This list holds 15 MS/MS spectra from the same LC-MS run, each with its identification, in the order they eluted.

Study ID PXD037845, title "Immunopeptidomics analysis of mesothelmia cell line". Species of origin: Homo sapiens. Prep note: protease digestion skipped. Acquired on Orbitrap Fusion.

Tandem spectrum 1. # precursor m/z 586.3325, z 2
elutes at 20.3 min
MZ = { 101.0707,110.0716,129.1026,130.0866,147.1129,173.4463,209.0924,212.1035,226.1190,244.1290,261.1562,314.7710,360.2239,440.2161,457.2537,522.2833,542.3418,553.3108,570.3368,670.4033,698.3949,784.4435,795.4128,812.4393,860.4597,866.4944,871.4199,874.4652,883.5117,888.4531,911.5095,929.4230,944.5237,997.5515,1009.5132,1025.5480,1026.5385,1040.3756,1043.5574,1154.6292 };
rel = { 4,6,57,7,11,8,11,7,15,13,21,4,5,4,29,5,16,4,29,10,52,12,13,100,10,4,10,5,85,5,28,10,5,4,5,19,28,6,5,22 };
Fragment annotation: 147.1129 -> y1 +K; 261.1562 -> y2 +N; 360.2239 -> y3 +V; 457.2537 -> b4; 570.3368 -> b5 +I; 698.3949 -> b6 +Q; 812.4393 -> b7 +N; 911.5095 -> b8 +V; 1025.5480 -> b9 +N; 129.1026 -> y1-H2O; 130.0866 -> y1-NH3; 244.1290 -> y2-NH3; 997.5515 -> y9-H2O; 553.3108 -> b5-NH3; 795.4128 -> b7-NH3; 542.3418 -> a5; 670.4033 -> a6; 784.4435 -> a7; 883.5117 -> a8; 101.0707 -> imm(Q)
Top candidate: RVSNIQNVNK (0.99)
Calculated monoisotopic mass: 1170.6469 Da
Error: +3.0 ppm
Backbone bonds with an ion: 6 of 9

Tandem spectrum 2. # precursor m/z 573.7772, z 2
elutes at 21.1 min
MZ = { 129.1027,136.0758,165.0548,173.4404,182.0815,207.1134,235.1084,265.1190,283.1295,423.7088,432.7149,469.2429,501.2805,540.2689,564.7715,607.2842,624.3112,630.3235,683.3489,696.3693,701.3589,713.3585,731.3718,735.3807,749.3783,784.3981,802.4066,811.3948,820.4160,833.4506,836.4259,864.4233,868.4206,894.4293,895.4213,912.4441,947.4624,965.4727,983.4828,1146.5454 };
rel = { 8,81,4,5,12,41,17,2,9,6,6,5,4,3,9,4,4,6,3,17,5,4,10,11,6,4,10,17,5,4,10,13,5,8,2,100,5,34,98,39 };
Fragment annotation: 182.0815 -> y1 +Y; 283.1295 -> y2 +T; 540.2689 -> y4 +KE; 696.3693 -> y5 +R; 811.3948 -> y6 +D; 912.4441 -> y7 +T; 983.4828 -> y8 +A; 235.1084 -> b2 +YA; 607.2842 -> b5 +TDR; 735.3807 -> b6 +K; 864.4233 -> b7 +E; 432.7149 -> b7²⁺; 965.4727 -> b8 +T; 265.1190 -> y2-H2O; 894.4293 -> y7-H2O; 895.4213 -> y7-NH3; 423.7088 -> b7-H2O²⁺; 947.4624 -> b8-H2O; 207.1134 -> a2; 836.4259 -> a7; 564.7715 -> precursor-H2O²⁺; 1146.5454 -> precursor; 501.2805 -> int TDRK; 136.0758 -> imm(Y)
Top candidate: YATDRKETY (0.99)
Calculated monoisotopic mass: 1145.5353 Da
Error: +4.0 ppm
Backbone bonds with an ion: 8 of 8

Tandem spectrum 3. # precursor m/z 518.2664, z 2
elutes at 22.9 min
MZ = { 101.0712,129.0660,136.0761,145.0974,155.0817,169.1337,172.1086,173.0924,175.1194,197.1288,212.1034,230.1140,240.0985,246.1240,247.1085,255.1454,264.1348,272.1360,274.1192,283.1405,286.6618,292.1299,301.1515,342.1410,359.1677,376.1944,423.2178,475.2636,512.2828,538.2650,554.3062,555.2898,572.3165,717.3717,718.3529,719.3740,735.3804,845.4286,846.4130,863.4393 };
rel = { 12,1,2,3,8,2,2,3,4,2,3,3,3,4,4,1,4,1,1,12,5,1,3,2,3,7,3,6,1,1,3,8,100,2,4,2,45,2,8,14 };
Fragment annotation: 175.1194 -> y1 +R; 376.1944 -> y3 +SN; 475.2636 -> y4 +V; 572.3165 -> y5 +P; 286.6618 -> y5²⁺; 735.3804 -> y6 +Y; 863.4393 -> y7 +Q; 173.0924 -> b2 +AT; 301.1515 -> b3 +Q; 272.1360 -> y2-NH3; 359.1677 -> y3-NH3; 554.3062 -> y5-H2O; 555.2898 -> y5-NH3; 717.3717 -> y6-H2O; 718.3529 -> y6-NH3; 845.4286 -> y7-H2O; 846.4130 -> y7-NH3; 423.2178 -> y7-H2O²⁺; 155.0817 -> b2-H2O; 283.1405 -> b3-H2O; 145.0974 -> a2; 169.1337 -> int PV-CO; 197.1288 -> int PV; 212.1034 -> int TQ-H2O; 230.1140 -> int TQ; 264.1348 -> int QY-CO; 292.1299 -> int QY; 101.0712 -> imm(Q); 136.0761 -> imm(Y)
Top candidate: ATQYPVSNR (0.99)
Calculated monoisotopic mass: 1034.5145 Da
Error: +3.6 ppm
Backbone bonds with an ion: 6 of 8

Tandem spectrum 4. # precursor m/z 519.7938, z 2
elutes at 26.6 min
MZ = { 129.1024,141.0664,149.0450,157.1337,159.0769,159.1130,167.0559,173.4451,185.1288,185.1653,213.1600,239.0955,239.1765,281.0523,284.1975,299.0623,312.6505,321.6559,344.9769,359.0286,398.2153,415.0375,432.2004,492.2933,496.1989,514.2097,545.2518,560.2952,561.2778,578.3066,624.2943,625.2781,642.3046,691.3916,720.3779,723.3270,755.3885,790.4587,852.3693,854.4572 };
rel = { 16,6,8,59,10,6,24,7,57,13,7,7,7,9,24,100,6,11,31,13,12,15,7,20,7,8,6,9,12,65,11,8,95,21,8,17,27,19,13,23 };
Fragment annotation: 398.2153 -> y3 +NHK; 545.2518 -> y4 +M[Oxidation]; 642.3046 -> y5 +P; 321.6559 -> y5²⁺; 755.3885 -> y6 +L; 854.4572 -> y7 +V; 185.1288 -> b2 +AI; 284.1975 -> b3 +V; 129.1024 -> y1-H2O; 578.3066 -> y5-CH4SO; 625.2781 -> y5-NH3; 691.3916 -> y6-CH4SO; 790.4587 -> y7-CH4SO; 157.1337 -> a2; 496.1989 -> int PM[Oxidation]NH
Top candidate: AIVLPM[Oxidation]NHK (0.99)
Calculated monoisotopic mass: 1037.5692 Da
Error: +3.7 ppm
Backbone bonds with an ion: 5 of 8

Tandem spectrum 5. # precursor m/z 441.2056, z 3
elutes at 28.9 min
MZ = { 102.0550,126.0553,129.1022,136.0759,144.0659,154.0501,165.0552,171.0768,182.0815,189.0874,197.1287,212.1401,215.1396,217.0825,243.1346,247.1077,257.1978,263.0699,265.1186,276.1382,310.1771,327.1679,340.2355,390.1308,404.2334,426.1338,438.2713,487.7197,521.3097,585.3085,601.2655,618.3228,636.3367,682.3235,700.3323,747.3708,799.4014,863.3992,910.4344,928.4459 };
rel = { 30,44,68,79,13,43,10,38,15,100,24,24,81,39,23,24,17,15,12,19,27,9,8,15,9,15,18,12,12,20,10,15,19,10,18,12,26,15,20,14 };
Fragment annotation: 182.0815 -> y1 +Y; 310.1771 -> y2 +K; 438.2713 -> y3 +K; 585.3085 -> y4 +M[Oxidation]; 700.3323 -> y5 +D; 863.3992 -> y6 +Y; 217.0825 -> b2 +SE; 521.3097 -> y4-CH4SO; 636.3367 -> y5-CH4SO; 682.3235 -> y5-H2O; 799.4014 -> y6-CH4SO; 928.4459 -> y7-CH4SO; 487.7197 -> y7-H2O²⁺; 189.0874 -> a2; 404.2334 -> int M[Oxidation]KK; 426.1338 -> int YDM[Oxidation]; 102.0550 -> imm(E); 136.0759 -> imm(Y)
Top candidate: SELEYDM[Oxidation]KKY (0.99)
Calculated monoisotopic mass: 1320.5908 Da
Error: +3.2 ppm
Backbone bonds with an ion: 7 of 9

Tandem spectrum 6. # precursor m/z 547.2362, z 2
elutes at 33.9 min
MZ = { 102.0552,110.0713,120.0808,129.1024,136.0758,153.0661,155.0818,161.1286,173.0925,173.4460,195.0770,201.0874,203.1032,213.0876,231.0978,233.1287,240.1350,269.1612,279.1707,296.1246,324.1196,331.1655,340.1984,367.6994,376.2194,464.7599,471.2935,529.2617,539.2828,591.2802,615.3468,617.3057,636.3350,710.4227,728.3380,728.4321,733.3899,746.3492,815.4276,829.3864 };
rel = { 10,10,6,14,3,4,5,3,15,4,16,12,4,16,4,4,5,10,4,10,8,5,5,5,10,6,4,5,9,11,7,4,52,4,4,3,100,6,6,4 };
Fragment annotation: 269.1612 -> y2 +HL; 340.1984 -> y3 +A; 617.3057 -> y5 +NY; 746.3492 -> y6 +E; 201.0874 -> b2 +AE; 728.3380 -> y6-H2O; 829.3864 -> y7-CH4SO; 173.0925 -> a2; 102.0552 -> imm(E); 110.0713 -> imm(H); 136.0758 -> imm(Y)
Top candidate: AEM[Oxidation]ENYAHL (0.99)
Calculated monoisotopic mass: 1092.4546 Da
Error: +3.0 ppm
Backbone bonds with an ion: 5 of 8

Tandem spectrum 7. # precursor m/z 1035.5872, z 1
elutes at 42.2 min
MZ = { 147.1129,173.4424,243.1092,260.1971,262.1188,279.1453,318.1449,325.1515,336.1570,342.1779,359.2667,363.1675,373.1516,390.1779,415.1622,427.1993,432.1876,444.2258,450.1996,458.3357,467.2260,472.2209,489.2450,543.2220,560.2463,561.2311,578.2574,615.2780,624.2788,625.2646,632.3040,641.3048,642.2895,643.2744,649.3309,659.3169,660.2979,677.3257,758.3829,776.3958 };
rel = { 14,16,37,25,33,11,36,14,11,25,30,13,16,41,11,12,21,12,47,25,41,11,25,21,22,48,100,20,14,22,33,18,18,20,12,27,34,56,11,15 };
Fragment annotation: 147.1129 -> y1 +K; 260.1971 -> y2 +L; 359.2667 -> y3 +V; 458.3357 -> y4 +V; 336.1570 -> b3 +STF; 450.1996 -> b4 +N; 578.2574 -> b5 +Q; 677.3257 -> b6 +V; 776.3958 -> b7 +V; 432.1876 -> b4-H2O; 560.2463 -> b5-H2O; 561.2311 -> b5-NH3; 659.3169 -> b6-H2O; 660.2979 -> b6-NH3; 758.3829 -> b7-H2O; 649.3309 -> a6; 243.1092 -> int NQ; 262.1188 -> int FN; 342.1779 -> int NQV; 363.1675 -> int TFN; 390.1779 -> int FNQ; 489.2450 -> int FNQV
Top candidate: STFNQVVLK (0.99)
Calculated monoisotopic mass: 1034.5760 Da
Error: +3.7 ppm
Backbone bonds with an ion: 6 of 8

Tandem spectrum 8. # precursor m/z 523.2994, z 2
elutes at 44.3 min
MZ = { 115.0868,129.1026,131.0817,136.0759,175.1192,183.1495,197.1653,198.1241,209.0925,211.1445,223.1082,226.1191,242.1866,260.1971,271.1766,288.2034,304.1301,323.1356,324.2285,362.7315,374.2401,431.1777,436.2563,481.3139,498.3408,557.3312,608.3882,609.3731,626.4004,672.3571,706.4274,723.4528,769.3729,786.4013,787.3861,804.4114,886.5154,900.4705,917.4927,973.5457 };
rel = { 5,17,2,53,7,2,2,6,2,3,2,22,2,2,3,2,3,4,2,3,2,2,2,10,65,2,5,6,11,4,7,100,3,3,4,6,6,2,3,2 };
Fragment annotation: 260.1971 -> y2 +KL; 374.2401 -> y3 +N; 804.4114 -> y7; 917.4927 -> y8 +L; 242.1866 -> b2 +KL; 557.3312 -> b5 +SDL; 672.3571 -> b6 +D; 786.4013 -> b7 +N; 787.3861 -> y7-NH3; 900.4705 -> y8-NH3; 769.3729 -> b7-NH3
Top candidate: KLSDLDNKL (0.90)
Calculated monoisotopic mass: 1044.5815 Da
Error: +2.6 ppm
Backbone bonds with an ion: 5 of 8

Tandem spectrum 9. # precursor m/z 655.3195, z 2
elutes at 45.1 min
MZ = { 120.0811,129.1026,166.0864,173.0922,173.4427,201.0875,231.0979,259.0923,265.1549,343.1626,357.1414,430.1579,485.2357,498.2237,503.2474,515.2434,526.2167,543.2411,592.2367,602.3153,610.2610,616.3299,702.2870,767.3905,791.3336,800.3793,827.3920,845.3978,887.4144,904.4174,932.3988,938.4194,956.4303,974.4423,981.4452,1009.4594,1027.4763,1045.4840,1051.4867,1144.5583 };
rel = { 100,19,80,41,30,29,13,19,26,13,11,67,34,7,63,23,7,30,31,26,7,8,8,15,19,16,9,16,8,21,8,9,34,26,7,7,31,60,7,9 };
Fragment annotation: 166.0864 -> y1 +F; 265.1549 -> y2 +V; 767.3905 -> y7; 201.0875 -> b2 +AE; 430.1579 -> b4 +ND; 543.2411 -> b5 +I; 800.3793 -> b7 +KE; 887.4144 -> b8 +S; 974.4423 -> b9 +S; 1045.4840 -> b10 +A; 1144.5583 -> b11 +V; 526.2167 -> b5-NH3; 956.4303 -> b9-H2O; 1027.4763 -> b10-H2O; 173.0922 -> a2; 515.2434 -> a5; 343.1626 -> int NDI; 120.0811 -> imm(F)
Top candidate: AENDIKESSAVF (0.99)
Calculated monoisotopic mass: 1308.6198 Da
Error: +3.6 ppm
Backbone bonds with an ion: 8 of 11

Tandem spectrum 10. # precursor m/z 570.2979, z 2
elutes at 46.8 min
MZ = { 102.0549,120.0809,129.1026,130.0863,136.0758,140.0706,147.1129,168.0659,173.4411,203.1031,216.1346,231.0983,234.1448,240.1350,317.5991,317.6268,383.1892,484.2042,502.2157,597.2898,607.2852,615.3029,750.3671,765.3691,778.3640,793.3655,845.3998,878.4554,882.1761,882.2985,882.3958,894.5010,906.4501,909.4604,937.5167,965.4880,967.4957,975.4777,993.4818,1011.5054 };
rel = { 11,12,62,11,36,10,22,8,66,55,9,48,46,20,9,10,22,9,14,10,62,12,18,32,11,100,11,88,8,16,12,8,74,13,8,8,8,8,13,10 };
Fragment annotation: 147.1129 -> y1 +K; 234.1448 -> y2 +S; 967.4957 -> y7; 607.2852 -> b5; 793.3655 -> b6 +W; 906.4501 -> b7 +I; 993.4818 -> b8 +S; 129.1026 -> y1-H2O; 130.0863 -> y1-NH3; 216.1346 -> y2-H2O; 975.4777 -> b8-H2O; 765.3691 -> a6; 878.4554 -> a7; 965.4880 -> a8; 136.0758 -> imm(Y)
Top candidate: ATYRDWISK (0.99)
Calculated monoisotopic mass: 1138.5771 Da
Error: +3.6 ppm
Backbone bonds with an ion: 5 of 8

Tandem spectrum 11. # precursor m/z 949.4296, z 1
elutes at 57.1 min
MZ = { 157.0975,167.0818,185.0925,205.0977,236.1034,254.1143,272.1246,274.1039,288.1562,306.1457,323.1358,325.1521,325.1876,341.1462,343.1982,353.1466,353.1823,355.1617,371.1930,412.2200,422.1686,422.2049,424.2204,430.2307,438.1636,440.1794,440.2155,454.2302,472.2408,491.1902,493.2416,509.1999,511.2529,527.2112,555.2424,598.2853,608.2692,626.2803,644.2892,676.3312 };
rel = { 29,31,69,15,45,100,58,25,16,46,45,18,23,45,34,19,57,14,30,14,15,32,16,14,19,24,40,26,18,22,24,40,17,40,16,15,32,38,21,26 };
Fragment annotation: 205.0977 -> y1 +W; 306.1457 -> y2 +T; 676.3312 -> y6; 274.1039 -> b3 +ADS; 644.2892 -> b7; 353.1466 -> b4-H2O; 440.1794 -> b5-H2O; 527.2112 -> b6-H2O; 626.2803 -> b7-H2O; 254.1143 -> int SPS-H2O; 272.1246 -> int SPS; 288.1562 -> int SVT; 371.1930 -> int PSSV; 472.2408 -> int PSSVT
Top candidate: ADSPSSVTW (0.90)
Calculated monoisotopic mass: 948.4189 Da
Error: +3.6 ppm
Backbone bonds with an ion: 3 of 8

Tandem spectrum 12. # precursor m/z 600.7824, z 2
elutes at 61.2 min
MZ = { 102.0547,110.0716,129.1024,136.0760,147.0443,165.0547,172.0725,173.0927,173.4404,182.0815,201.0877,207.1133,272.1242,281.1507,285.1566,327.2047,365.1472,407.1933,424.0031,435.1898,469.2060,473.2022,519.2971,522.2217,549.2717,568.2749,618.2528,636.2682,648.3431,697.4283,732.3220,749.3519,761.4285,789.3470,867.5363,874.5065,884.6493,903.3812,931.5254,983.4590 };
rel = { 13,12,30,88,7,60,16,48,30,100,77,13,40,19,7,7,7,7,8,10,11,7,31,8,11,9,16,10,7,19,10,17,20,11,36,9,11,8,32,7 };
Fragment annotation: 182.0815 -> y1 +Y; 281.1507 -> y2 +V; 201.0877 -> b2 +AE; 272.1242 -> b3 +A; 435.1898 -> b4 +Y; 522.2217 -> b5 +S; 636.2682 -> b6 +N; 749.3519 -> b7 +L; 983.4590 -> y9-NH3; 618.2528 -> b6-H2O; 732.3220 -> b7-NH3; 789.3470 -> b8-NH3; 903.3812 -> b9-NH3; 173.0927 -> a2; 407.1933 -> a4; 172.0725 -> int GN; 285.1566 -> int NLG; 365.1472 -> int YSN; 102.0547 -> imm(E); 136.0760 -> imm(Y)
Top candidate: AEAYSNLGNVY (0.99)
Calculated monoisotopic mass: 1199.5459 Da
Error: +3.6 ppm
Backbone bonds with an ion: 8 of 10

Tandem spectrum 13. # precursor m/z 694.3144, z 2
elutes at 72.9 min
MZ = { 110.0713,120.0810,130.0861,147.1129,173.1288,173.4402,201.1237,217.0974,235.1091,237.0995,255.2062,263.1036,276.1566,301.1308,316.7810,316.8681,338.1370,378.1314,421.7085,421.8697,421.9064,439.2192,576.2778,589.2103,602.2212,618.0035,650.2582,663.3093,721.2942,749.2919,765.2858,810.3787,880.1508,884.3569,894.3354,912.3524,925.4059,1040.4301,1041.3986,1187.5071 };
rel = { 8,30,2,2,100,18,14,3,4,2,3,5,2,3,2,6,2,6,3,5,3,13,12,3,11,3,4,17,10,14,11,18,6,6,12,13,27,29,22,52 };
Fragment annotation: 147.1129 -> y1 +K; 276.1566 -> y2 +E; 439.2192 -> y3 +Y; 576.2778 -> y4 +H; 663.3093 -> y5 +S; 810.3787 -> y6 +F; 925.4059 -> y7 +D; 1040.4301 -> y8 +D; 1187.5071 -> y9 +F; 201.1237 -> b2 +SI; 130.0861 -> y1-NH3; 173.1288 -> a2; 217.0974 -> int FS-H2O; 235.1091 -> int FS; 263.1036 -> int FD; 301.1308 -> int HY; 378.1314 -> int FDD; 110.0713 -> imm(H); 120.0810 -> imm(F)
Top candidate: SIFDDFSHYEK (0.99)
Calculated monoisotopic mass: 1386.6092 Da
Error: +3.6 ppm
Backbone bonds with an ion: 9 of 10

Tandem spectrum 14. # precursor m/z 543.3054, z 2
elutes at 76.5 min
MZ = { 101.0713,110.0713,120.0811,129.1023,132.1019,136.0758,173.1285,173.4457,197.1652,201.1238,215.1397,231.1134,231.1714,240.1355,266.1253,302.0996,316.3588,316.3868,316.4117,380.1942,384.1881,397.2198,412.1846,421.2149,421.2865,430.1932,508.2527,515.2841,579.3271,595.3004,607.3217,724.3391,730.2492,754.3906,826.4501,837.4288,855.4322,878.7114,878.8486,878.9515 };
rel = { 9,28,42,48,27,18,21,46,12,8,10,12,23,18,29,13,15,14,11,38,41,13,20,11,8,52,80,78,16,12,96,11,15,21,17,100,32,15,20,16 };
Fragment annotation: 132.1019 -> y1 +L; 231.1714 -> y2 +V; 380.1942 -> b3 +LEH; 508.2527 -> b4 +Q; 607.3217 -> b5 +V; 754.3906 -> b6 +F; 855.4322 -> b7 +T; 826.4501 -> y7-NH3; 837.4288 -> b7-H2O; 215.1397 -> a2; 579.3271 -> a5; 173.1285 -> int TV-CO; 201.1238 -> int TV; 266.1253 -> int HQ; 101.0713 -> imm(Q); 110.0713 -> imm(H); 120.0811 -> imm(F)
Top candidate: LEHQVFTVL (0.99)
Calculated monoisotopic mass: 1084.5917 Da
Error: +4.2 ppm
Backbone bonds with an ion: 6 of 8

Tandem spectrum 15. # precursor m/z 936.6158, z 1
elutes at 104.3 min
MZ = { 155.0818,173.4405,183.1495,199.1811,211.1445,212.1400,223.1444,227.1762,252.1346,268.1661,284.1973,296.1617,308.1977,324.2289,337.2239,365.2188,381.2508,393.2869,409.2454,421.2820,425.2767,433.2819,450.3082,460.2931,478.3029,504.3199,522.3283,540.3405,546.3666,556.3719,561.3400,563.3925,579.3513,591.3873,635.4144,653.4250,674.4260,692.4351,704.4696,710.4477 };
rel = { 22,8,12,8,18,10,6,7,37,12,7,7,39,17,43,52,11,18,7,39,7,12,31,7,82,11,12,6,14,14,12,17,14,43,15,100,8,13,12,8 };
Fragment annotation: 556.3719 -> y5; 653.4250 -> y6 +P; 710.4477 -> y7 +G; 227.1762 -> b2 +LI; 284.1973 -> b3 +G; 381.2508 -> b4 +P; 478.3029 -> b5 +P; 591.3873 -> b6 +L; 704.4696 -> b7 +L; 635.4144 -> y6-H2O; 692.4351 -> y7-H2O; 460.2931 -> b5-H2O; 199.1811 -> a2; 450.3082 -> a5; 563.3925 -> a6; 252.1346 -> int GPP; 268.1661 -> int IGP; 308.1977 -> int PPL; 324.2289 -> int PLL; 365.2188 -> int IGPP; 421.2820 -> int PPLL; 425.2767 -> int PLLT; 522.3283 -> int PPLLT
Top candidate: LIGPPLLTL (0.99)
Calculated monoisotopic mass: 935.6056 Da
Error: +3.2 ppm
Backbone bonds with an ion: 6 of 8